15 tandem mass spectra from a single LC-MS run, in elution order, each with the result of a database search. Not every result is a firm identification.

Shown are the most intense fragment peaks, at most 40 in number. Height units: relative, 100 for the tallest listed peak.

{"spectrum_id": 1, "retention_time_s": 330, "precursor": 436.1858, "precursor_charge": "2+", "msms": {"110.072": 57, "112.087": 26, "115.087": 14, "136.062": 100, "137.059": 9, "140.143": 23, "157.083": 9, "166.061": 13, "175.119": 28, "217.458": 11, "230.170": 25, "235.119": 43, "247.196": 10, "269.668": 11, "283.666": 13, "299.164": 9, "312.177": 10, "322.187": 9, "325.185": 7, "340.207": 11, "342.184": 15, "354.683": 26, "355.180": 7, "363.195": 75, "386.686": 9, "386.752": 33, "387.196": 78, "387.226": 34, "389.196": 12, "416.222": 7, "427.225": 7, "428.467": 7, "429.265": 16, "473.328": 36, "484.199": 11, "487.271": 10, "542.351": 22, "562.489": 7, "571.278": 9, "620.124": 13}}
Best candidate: unassigned

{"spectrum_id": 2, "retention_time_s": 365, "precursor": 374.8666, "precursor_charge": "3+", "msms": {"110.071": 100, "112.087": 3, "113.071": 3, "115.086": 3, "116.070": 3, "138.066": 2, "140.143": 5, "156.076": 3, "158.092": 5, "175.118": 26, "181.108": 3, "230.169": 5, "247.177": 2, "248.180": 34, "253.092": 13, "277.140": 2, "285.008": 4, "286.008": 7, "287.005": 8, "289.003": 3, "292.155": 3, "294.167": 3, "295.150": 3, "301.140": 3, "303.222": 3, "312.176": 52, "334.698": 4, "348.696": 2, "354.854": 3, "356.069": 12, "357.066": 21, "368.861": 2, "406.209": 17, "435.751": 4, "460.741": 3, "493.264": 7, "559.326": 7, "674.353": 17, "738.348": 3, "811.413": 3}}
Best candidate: [TMT6plex]-HDTLDHR, toss-up, 60%
Annotated peaks: 175.12 is y1; 312.18 is y2; 292.16 is b3++; 348.70 is b4++; 811.41 is b5; 406.21 is b5++; 158.09 is y1-NH3; 294.17 is y2-H2O; 295.15 is y2-NH3; 738.35 is y6-H2O; 368.86 is prec-H2O+++; 253.09 is internal DH; 110.07 is imm(H); 112.09 is imm(R-NH3); 230.17 is whole tag

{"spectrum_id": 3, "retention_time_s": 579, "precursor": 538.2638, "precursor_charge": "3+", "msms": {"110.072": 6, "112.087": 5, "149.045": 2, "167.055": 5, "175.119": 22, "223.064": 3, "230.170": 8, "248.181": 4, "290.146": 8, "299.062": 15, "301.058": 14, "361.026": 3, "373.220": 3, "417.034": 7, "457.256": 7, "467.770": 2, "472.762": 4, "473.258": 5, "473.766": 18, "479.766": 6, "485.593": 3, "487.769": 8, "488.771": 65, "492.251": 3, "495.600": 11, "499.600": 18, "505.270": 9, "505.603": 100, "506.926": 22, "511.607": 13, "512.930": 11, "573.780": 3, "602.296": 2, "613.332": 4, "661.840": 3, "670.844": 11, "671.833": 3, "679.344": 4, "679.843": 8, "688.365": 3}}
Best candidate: [TMT6plex]-S[Phospho]SSEHK[TMT6plex]EDR, toss-up, 40%; alternatively [TMT6plex]-SSS[Phospho]EHK[TMT6plex]EDR, long shot, 20%; alternatively [TMT6plex]-SS[Phospho]SEHK[TMT6plex]EDR, long shot, 15%
These differ only in where the modification sits.
Annotated peaks under the best match: 175.12 is y1; 290.15 is y2; 457.26 is y5++; 473.26 is b3-H3PO4; 602.30 is b4-H3PO4; 613.33 is b7-H3PO4++; 670.84 is b8-H3PO4++; 505.60 is prec-H3PO4+++; 110.07 is imm(H); 112.09 is imm(R-NH3); 230.17 is whole tag

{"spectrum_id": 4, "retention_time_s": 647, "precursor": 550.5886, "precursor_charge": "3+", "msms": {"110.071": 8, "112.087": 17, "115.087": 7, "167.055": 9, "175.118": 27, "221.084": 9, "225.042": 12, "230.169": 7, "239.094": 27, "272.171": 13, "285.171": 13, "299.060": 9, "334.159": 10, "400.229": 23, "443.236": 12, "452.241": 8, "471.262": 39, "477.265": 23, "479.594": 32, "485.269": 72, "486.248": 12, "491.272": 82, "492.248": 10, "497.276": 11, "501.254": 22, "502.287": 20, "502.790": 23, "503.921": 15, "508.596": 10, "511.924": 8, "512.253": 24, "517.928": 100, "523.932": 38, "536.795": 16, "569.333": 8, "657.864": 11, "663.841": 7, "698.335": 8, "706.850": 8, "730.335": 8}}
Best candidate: not identified

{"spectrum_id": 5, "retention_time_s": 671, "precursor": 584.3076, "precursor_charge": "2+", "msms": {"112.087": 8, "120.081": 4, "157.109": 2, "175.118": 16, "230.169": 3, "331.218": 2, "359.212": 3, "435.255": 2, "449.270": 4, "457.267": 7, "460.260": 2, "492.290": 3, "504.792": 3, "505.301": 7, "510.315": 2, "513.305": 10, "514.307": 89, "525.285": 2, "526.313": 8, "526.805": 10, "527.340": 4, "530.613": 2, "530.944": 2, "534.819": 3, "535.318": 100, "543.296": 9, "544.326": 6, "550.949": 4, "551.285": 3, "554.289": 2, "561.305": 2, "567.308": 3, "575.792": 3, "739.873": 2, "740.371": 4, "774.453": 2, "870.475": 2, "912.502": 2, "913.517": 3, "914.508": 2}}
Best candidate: [TMT6plex]-ETT[Phospho]PVRR, likely, 80%
Annotated peaks: 175.12 is y1; 331.22 is y2; 527.34 is y4; 359.21 is b1; 460.26 is b2; 157.11 is y1-H2O; 510.32 is y4-NH3; 543.30 is b3-H3PO4; 535.32 is prec-H3PO4++; 575.79 is prec-NH3++; 112.09 is imm(R-NH3); 230.17 is whole tag

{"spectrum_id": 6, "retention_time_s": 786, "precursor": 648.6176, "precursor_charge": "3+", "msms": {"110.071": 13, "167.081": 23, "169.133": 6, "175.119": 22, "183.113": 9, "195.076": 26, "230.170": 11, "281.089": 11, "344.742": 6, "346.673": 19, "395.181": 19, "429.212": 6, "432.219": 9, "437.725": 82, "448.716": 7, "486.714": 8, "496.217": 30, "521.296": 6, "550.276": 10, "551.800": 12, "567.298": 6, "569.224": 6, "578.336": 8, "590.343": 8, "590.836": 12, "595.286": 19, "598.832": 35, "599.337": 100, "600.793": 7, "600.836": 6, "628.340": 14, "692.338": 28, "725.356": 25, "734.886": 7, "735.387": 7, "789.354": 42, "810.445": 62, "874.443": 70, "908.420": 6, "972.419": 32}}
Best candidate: unidentified

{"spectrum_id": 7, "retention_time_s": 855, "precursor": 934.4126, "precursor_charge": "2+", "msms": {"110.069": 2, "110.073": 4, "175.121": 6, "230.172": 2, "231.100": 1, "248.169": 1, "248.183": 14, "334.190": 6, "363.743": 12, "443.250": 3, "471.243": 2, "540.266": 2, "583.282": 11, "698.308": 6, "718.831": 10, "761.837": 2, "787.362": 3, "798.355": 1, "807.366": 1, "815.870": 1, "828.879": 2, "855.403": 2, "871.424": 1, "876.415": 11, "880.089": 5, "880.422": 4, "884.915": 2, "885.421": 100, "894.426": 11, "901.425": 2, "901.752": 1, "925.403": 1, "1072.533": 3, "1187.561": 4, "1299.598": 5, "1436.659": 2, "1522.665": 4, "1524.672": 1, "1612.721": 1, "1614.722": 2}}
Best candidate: no peptide assigned

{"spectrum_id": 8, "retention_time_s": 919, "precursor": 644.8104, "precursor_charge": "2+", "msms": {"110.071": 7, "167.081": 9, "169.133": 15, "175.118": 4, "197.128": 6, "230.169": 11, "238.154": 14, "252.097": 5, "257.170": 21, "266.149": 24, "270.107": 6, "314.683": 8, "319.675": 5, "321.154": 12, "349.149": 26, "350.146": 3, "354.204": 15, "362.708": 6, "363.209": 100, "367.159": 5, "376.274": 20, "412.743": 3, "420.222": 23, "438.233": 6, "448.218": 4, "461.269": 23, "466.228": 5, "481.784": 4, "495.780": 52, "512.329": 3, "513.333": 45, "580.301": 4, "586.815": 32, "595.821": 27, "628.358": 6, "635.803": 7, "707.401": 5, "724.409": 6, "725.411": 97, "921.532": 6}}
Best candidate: [Acetyl]-SAS[Phospho]PVHSARVR, likely, 80%
Annotated peaks: 175.12 is y1; 725.41 is y6; 363.21 is y6++; 412.74 is y7++; 921.53 is y8; 461.27 is y8++; 707.40 is y6-H2O; 354.20 is y6-H2O++; 495.78 is y9-H3PO4++; 270.11 is b3-H3PO4; 367.16 is b4-H3PO4; 466.23 is b5-H3PO4; 595.82 is prec-H3PO4++; 635.80 is prec-H2O++; 169.13 is internal PV-CO; 197.13 is internal PV; 110.07 is imm(H)

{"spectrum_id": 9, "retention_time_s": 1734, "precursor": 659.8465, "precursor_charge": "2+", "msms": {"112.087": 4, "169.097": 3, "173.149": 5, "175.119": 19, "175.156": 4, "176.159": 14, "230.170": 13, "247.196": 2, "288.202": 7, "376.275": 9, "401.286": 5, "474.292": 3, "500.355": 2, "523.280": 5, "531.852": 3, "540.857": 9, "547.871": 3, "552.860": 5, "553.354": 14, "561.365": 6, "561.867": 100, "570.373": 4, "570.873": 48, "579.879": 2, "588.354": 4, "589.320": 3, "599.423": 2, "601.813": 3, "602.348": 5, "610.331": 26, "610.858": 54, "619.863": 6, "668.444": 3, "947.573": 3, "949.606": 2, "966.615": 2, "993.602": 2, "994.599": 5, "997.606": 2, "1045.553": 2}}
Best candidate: [TMT6plex]-S[Phospho]RS[Phospho]VVILR, very likely, 95%
Intensity explained: 27%; Bonds covered: 5 of 7; Residues the ladder does not order: S1-S3
Annotated peaks: 175.12 is y1; 288.20 is y2; 401.29 is y3; 500.36 is y4; 599.42 is y5; 668.44 is y6-H3PO4; 610.86 is prec-H3PO4++; 112.09 is imm(R-NH3); 230.17 is whole tag

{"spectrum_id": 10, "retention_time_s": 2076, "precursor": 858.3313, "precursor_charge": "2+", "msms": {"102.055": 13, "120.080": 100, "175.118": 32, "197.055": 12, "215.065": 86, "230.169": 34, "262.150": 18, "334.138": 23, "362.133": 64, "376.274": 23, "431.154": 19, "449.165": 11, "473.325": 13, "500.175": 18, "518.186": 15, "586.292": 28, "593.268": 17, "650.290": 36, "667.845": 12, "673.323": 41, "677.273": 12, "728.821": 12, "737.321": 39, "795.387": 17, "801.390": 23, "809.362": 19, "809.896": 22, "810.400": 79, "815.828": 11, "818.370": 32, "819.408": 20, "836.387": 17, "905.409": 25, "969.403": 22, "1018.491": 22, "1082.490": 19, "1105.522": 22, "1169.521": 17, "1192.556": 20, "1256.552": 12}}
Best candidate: not identified

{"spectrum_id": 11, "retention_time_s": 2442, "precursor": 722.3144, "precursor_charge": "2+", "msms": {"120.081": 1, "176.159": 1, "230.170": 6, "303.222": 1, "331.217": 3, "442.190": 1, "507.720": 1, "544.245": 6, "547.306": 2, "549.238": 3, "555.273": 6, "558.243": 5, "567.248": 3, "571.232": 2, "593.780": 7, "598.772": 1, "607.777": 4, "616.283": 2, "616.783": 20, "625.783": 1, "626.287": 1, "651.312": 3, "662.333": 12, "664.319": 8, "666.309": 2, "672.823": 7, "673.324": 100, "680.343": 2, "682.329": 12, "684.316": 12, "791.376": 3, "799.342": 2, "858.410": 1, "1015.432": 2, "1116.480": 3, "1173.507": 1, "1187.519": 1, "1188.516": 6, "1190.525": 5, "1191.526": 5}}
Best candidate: not identified

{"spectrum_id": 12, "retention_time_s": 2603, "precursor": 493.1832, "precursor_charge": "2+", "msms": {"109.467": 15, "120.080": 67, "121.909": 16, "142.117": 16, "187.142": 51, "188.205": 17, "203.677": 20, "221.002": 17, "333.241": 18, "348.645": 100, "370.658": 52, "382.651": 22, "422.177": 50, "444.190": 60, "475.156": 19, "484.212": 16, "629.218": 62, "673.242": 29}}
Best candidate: none found

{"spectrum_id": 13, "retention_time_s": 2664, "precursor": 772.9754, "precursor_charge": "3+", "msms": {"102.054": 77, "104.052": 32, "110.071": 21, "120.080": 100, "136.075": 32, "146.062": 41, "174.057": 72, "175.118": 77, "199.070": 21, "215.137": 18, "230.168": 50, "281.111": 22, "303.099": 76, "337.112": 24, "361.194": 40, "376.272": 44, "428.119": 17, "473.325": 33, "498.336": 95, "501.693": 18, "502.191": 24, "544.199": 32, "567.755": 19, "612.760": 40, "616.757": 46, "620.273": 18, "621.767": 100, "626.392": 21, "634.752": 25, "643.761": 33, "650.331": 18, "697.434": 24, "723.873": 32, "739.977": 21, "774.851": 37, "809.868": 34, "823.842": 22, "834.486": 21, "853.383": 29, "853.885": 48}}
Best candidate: [Acetyl]-MELS[Phospho]AS[Phospho]DSESEDHAQPLLR, long shot, 30%; alternatively [Acetyl]-MELS[Phospho]ASDS[Phospho]ESEDHAQPLLR, long shot, 20%; alternatively [Acetyl]-MELS[Phospho]ASDSES[Phospho]EDHAQPLLR, long shot, 15%; alternatively [Acetyl]-MELSAS[Phospho]DS[Phospho]ESEDHAQPLLR, long shot, 10%
These differ only in where the modification sits.
Annotated peaks under the best match: 175.12 is y1; 498.34 is y4; 626.39 is y5; 697.43 is y6; 834.49 is y7; 174.06 is b1; 303.10 is b2; 146.06 is a1; 102.05 is imm(E); 104.05 is imm(M); 110.07 is imm(H)

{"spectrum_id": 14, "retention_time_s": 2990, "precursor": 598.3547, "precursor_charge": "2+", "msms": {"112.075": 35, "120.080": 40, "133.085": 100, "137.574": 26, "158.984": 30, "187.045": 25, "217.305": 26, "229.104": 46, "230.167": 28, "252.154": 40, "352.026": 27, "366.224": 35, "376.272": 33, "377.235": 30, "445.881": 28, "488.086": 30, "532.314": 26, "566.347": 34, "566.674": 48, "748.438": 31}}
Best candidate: unknown

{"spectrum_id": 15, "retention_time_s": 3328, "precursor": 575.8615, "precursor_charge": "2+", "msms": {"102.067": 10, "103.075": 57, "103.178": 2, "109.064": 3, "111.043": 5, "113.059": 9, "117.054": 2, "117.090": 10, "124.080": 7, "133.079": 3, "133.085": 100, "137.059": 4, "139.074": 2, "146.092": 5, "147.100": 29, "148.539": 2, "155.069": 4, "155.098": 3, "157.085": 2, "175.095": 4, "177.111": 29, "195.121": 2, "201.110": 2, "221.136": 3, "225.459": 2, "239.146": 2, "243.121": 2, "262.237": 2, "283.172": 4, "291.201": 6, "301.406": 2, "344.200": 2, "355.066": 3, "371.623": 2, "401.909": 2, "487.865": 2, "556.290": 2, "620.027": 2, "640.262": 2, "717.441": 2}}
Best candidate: no confident match

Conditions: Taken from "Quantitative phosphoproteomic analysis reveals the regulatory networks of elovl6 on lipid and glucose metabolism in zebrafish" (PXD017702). Sample source (organism): Danio rerio. Recorded for this sample: material: liver; extract: IMAC phosphopeptide enrichment; tmt mix: wild type and elovl6 knockout livers. Protein cleavage by trypsin. Instrument: Q Exactive Plus; fragmentation: HCD.